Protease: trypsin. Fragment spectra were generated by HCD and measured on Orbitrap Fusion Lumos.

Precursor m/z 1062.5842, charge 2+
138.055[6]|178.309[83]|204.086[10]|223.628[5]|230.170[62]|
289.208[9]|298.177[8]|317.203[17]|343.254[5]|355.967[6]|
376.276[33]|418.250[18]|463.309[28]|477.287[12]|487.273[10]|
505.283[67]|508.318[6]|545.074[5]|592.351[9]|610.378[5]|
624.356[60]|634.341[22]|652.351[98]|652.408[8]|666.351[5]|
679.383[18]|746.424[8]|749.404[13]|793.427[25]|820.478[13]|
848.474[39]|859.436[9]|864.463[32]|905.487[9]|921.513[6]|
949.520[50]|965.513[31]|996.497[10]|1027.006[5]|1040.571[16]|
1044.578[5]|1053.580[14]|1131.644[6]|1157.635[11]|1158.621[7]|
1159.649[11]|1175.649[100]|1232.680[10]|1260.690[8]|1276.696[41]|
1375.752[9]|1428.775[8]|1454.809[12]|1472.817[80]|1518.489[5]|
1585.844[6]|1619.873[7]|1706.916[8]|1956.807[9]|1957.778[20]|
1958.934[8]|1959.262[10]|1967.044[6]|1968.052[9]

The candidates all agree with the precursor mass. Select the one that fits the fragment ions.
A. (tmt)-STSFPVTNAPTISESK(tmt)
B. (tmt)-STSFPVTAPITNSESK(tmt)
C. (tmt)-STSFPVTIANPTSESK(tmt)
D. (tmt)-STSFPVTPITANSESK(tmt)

D fits best. Ion matches (b and y): 17 for A, 18 for B, 17 for C and 20 for D.

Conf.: 0.99
Assigned peaks: {"230.170": "tag ion", "289.208": "a1", "298.177": "internal PVT", "317.203": "b1", "376.276": "y1", "418.250": "b2", "463.309": "y2", "477.287": "a3", "487.273": "b3-H2O", "505.283": "b3", "592.351": "y3", "624.356": "a4", "634.341": "b4-H2O", "652.351": "b4", "679.383": "y4", "749.404": "b5", "793.427": "y5", "820.478": "a6", "848.474": "b6", "864.463": "y6", "949.520": "b7", "965.513": "y7", "1053.580": "prec-H2O++", "1157.635": "y9-H2O", "1158.621": "y9-NH3", "1159.649": "b9", "1175.649": "y9", "1276.696": "y10", "1454.809": "y12-H2O", "1472.817": "y12", "1619.873": "y13", "1706.916": "y14"}